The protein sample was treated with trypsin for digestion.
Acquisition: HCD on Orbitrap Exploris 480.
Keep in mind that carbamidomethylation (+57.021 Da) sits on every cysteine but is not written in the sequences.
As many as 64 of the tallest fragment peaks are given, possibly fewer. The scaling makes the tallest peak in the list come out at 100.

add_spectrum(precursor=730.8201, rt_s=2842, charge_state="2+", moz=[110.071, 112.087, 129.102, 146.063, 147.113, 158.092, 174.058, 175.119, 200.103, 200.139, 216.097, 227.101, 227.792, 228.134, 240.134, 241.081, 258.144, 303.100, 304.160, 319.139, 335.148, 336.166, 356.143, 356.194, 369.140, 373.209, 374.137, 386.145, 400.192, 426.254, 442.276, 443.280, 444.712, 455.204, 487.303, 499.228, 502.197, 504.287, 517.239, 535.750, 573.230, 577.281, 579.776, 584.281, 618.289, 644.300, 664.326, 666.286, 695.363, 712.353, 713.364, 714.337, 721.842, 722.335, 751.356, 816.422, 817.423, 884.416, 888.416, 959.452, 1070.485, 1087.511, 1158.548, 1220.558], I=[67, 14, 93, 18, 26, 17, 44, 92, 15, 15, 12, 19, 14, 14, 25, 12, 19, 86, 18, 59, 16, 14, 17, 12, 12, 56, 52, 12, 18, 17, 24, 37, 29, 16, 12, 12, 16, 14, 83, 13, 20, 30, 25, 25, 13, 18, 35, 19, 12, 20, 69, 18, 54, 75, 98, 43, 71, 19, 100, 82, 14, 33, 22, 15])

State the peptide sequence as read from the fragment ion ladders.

Neutral mass 1459.626 Da (precursor m/z 730.8201, 2+).

The y series is read from the C-terminus and starts from water plus a proton (19.018):
y1 175.119: +156.101 = R
y2 304.160: +129.041 = E
y? 664.326: +360.166 = unidentified residues
y? 751.356: +87.030 = S
y? 888.416: +137.060 = H
y? 959.452: +71.036 = A
y? 1087.511: +128.059 = Q
y? 1158.548: +71.037 = A
What is left from the last y ion to MH+: 302.08 = unidentified residues

We read the b series from the N-terminus, starting from a proton (1.007):
b1 174.058: +173.051 = M with the terminal +42.01
b2 303.100: +129.042 = E
b3 374.137: +71.037 = A
b4 502.197: +128.060 = Q
b5 573.230: +71.033 = A

Sequence with mass gaps: [+42.0106]-MEAQAHS(360.166 Da)ER.

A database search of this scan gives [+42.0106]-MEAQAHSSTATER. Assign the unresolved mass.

360.166: STAT, 360.164 by calculation
Its calculated mass is 1459.636 Da, and the precursor gives 1459.626.

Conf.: 90%
Fragment ions: 110.071 -> H immonium | 112.087 -> R-NH3 immonium | 146.063 -> a1 | 158.092 -> y1-NH3 | 174.058 -> b1 | 175.119 -> y1 | 200.103 -> int AQ | 303.100 -> b2 | 304.160 -> y2 | 374.137 -> b3 | 444.712 -> y8++ | 502.197 -> b4 | 535.750 -> y10-NH3++ | 573.230 -> b5 | 579.776 -> y11++ | 644.300 -> y12++ | 664.326 -> y6 | 751.356 -> y7 | 888.416 -> y8 | 959.452 -> y9 | 1070.485 -> y10-NH3 | 1087.511 -> y10 | 1158.548 -> y11